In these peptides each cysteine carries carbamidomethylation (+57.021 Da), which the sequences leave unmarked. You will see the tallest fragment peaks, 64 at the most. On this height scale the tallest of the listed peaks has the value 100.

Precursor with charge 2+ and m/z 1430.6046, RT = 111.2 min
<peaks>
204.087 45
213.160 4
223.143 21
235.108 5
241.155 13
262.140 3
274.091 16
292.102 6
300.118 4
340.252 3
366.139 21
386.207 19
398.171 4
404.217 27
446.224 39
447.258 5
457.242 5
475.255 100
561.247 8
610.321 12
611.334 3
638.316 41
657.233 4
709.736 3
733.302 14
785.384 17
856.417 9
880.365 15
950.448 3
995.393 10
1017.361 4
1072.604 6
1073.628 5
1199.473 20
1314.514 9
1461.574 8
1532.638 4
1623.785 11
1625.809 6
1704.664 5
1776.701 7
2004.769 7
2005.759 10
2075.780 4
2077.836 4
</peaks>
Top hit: (+26.02)-LTYAYFAGGDAGDAFDGFDFGDDPSDK, very likely
Error: +4.3 ppm | From protein: Fibrinogen gamma chain (FGG, P02679) | Order not shown by the fragments: L1-T2, G8-A11, G12-A14, G17-F18, G21-D22, P24-S25, D26-K27
Peak annotations: 213.160 a2 | 223.143 b2-H2O | 235.108 YA internal | 241.155 b2 | 262.140 y2 | 300.118 DPS internal | 386.207 b3-H2O | 398.171 YAY internal | 404.217 b3 | 446.224 y4 | 447.258 a4 | 457.242 b4-H2O | 475.255 b4 | 561.247 y5 | 610.321 a5 | 638.316 b5 | 733.302 y7 | 785.384 b6 | 856.417 b7 | 880.365 y8 | 995.393 y9 | 1199.473 y11 | 1314.514 y12 | 1461.574 y13 | 1704.664 y16 | 2004.769 y20 | 2005.759 y20 13C

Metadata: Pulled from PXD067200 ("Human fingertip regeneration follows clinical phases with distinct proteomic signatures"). The biological source of the sample is Homo sapiens. Recorded for this sample: material: wound fluid; clinical group: fingertip amputation wound; treatment: silicone finger cap. The proteins underwent trypsin digestion. Analysis was carried out on Q Exactive HF.